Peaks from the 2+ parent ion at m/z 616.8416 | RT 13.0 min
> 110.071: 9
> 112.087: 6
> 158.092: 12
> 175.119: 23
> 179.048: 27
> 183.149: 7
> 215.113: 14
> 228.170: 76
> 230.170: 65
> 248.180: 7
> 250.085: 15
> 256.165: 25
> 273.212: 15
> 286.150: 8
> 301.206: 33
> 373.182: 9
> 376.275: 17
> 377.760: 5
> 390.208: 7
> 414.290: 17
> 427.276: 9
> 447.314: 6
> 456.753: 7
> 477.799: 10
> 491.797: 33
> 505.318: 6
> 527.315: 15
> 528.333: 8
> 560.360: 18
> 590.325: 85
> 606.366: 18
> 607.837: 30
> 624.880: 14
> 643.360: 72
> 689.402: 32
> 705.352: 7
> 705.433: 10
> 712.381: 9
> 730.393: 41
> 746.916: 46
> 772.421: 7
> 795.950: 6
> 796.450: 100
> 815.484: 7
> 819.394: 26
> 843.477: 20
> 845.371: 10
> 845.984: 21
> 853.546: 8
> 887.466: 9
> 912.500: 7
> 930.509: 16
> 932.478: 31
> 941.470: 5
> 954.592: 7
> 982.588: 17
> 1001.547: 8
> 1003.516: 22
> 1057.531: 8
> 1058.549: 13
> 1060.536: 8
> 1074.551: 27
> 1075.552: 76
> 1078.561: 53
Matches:
1. (+229.16)-AINDSISAGR: secure, 99%
Mass error: -3.0 ppm | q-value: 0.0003 | Species: Chaetomium thermophilum
Ion assignments: y1 at 175.12 | y4 at 390.21 | y6 at 590.33 | y7 at 705.35 | y8 at 819.39 | y9 at 932.48 | b1 at 301.21 | b2 at 414.29 | b3 at 528.33 | b4 at 643.36 | b5 at 730.39 | b6 at 843.48 | b7 at 930.51 | b8 at 1001.55 | y1-NH3 at 158.09 | y2-NH3 at 215.11 | y3-NH3 at 286.15 | y4-NH3 at 373.18 | b5-H2O at 712.38 | b7-H2O at 912.50 | a1 at 273.21 | a6 at 815.48 | precursor-H2O++ at 607.84 | immonium R-NH3 at 112.09 | cleaved tag at 230.17

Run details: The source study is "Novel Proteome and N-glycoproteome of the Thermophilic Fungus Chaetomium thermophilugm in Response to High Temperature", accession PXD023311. The sample was sourced from Thermochaetoides thermophila. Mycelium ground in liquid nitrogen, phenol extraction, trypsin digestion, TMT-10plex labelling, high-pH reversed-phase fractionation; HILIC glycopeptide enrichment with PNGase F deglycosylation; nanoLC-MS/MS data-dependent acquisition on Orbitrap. Sample details: strain: CGMCC 3.17990; material: mycelium; medium: CCM medium; time: 3 days growth; temperature: 30, 50 and 55 °C mixed in one TMT set; fraction: 1. The proteins were cleaved with trypsin. These are HCD spectra acquired on Q Exactive Plus.